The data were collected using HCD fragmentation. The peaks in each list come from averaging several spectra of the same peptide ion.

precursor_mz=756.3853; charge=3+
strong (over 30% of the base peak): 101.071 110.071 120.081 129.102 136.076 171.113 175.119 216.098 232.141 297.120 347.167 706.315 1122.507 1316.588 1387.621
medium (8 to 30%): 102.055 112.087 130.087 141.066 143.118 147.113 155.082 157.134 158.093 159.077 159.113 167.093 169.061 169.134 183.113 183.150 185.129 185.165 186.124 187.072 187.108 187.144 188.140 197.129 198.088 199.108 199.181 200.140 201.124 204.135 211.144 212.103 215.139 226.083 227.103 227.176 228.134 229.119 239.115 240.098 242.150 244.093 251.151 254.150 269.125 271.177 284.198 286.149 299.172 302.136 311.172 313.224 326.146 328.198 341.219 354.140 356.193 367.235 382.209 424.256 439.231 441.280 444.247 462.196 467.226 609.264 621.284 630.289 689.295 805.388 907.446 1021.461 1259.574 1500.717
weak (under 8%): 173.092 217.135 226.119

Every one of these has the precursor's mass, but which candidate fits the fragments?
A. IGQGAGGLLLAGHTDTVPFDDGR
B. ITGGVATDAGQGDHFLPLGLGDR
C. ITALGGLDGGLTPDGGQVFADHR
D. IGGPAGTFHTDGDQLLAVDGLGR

Best fit: A
b and y ion matches: 17 for A, 3 for B, 2 for C and 4 for D.

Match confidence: 99%
Annotation: y1 +R (175.119), y2 +G (232.141), y3 +D (347.167), y4 +D (462.196), y5 +F (609.264), y6 +P (706.315), y7 +V (805.388), y9 +DT (1021.461), y10 +T (1122.507), y11 +H (1259.574), y11++ (630.289), y12 +G (1316.588), y13 +A (1387.621), y14 +L (1500.717), b2 +IG (171.113), b3 +Q (299.172), b4 +G (356.193), y1-NH3 (158.093), y6-NH3 (689.295), y11-H2O++ (621.284), b6-NH3 (467.226), a2 (143.118), a3 (271.177), a4 (328.198), internal LA-CO (157.134), internal VP-CO (169.134), internal TV-H2O (183.113), internal LA (185.129), internal VP (197.129), internal LL-CO (199.181), internal TV (201.124), internal LL (227.176), internal GGL (228.134), internal HT (239.115), internal LAG (242.150), internal GLL (284.198), internal GGLL (341.219), internal HTD (354.140), immonium Q (101.071), immonium H (110.071), immonium R-NH3 (112.087), immonium F (120.081)